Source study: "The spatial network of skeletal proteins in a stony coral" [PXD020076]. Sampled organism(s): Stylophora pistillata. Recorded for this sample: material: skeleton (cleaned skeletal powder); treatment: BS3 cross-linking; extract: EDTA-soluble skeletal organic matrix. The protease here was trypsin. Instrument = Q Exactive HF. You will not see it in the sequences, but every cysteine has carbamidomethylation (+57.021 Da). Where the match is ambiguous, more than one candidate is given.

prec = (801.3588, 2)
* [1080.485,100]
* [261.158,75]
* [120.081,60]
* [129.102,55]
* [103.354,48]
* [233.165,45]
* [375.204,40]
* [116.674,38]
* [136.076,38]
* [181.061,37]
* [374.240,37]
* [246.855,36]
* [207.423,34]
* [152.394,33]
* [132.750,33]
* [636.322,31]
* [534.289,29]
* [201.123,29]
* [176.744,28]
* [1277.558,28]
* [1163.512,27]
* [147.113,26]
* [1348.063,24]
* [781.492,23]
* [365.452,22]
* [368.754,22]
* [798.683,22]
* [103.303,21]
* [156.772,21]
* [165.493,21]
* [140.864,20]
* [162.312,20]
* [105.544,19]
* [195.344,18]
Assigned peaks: 147.113: y1 +K, 374.240: y3 +LN, 636.322: y5 +MM, 1080.485: y10, 261.158: b2 +IF, 375.204: b3 +N, 129.102: y1-H2O, 1163.512: y11-CH4SO, 1277.558: y12-CH4SO, 233.165: a2, 120.081: imm(F)
Sequences that fit:
1. IFNM[+15.9949]GGNSEMMLNK 90%
Calculated monoisotopic mass: 1600.7048 Da
Error: -1.1 ppm
Share of listed intensity explained: 45%
Bond coverage: 6 of 13
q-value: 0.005